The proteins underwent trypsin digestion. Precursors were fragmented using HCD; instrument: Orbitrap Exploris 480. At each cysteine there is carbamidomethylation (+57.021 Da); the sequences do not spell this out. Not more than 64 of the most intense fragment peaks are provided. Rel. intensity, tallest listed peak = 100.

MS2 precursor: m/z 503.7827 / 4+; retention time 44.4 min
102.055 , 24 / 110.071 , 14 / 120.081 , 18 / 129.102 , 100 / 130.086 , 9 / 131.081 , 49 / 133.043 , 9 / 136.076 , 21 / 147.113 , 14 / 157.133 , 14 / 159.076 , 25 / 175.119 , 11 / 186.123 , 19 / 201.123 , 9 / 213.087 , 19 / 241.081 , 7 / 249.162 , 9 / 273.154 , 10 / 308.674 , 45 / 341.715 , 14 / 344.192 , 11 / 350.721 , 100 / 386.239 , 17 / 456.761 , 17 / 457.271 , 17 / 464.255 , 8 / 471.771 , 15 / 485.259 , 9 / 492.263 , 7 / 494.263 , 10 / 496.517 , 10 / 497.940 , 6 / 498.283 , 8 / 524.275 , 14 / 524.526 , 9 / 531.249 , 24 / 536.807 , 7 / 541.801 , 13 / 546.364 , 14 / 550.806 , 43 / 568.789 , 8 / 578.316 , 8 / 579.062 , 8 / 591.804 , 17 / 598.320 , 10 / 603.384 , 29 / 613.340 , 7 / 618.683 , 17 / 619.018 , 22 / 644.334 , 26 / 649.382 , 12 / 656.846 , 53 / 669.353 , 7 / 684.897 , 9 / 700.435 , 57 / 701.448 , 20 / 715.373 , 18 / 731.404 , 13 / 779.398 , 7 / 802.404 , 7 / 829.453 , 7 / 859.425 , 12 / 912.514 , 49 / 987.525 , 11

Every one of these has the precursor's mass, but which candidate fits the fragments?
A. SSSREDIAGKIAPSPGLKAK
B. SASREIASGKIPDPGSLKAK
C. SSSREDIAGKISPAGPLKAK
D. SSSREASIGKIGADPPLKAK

The peptide is SASREIASGKIPDPGSLKAK (B). Looking at matched b and y ions, we get 4 for A, 20 for B, 1 for C and 1 for D.

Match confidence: secure
Matched peaks: 147.113 [y1]; 546.364 [y5]; 603.384 [y6]; 700.435 [y7]; 350.721 [y7++]; 912.514 [y9]; 456.761 [y9++]; 649.382 [y13++]; 684.897 [y14++]; 618.683 [y18+++]; 159.076 [b2]; 531.249 [b5]; 644.334 [b6]; 715.373 [b7]; 802.404 [b8]; 859.425 [b9]; 987.525 [b10]; 494.263 [b10++]; 550.806 [b11++]; 656.846 [b13++]; 129.102 [y1-H2O]; 130.086 [y1-NH3]; 201.123 [y2-NH3]; 341.715 [y7-H2O++]; 485.259 [b10-H2O++]; 541.801 [b11-H2O++]; 131.081 [a2]; 186.123 [GK internal]; 213.087 [PD internal]; 273.154 [SGK internal]; 344.192 [ASGK internal]; 386.239 [SGKI internal]; 102.055 [imm E]; 619.018 [y18+++ isotope]